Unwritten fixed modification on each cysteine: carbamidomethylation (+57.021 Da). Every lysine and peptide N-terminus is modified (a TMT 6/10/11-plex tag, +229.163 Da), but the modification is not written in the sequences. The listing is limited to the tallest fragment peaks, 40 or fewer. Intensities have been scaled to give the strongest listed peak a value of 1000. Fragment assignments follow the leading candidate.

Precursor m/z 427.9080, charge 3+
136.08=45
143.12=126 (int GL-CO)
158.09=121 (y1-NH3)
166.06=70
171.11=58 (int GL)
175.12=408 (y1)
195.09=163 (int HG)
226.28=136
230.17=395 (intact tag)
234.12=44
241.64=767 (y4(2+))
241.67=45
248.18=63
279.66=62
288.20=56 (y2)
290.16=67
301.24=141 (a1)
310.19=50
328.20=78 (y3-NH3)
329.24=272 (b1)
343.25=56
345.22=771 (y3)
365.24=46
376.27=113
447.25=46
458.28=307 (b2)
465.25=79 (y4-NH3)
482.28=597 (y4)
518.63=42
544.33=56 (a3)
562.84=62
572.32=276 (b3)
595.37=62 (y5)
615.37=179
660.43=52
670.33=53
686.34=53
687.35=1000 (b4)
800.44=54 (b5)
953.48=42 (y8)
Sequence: VENDIHGLR - 0.99
PTMs: only the fixed ones
Molecular formula: C52[13C]4H93N16[15N]O17
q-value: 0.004
From protein: Keratin, type I cytoskeletal 18 (KRT18, P05783)
Position in protein: 178-186
Protein's organism: Homo sapiens
Specificity: one end was not made by the enzyme
Residues the ladder does not order: none

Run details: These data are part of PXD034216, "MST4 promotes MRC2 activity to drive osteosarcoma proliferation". organism=Homo sapiens. Recorded for this sample: strain: SaOS-2; material: osteosarcoma cells; tmt mix: MST4 overexpression and empty vector control, three replicates each. The proteins were cleaved with trypsin. Note that the data were acquired on Orbitrap Fusion with HCD fragmentation.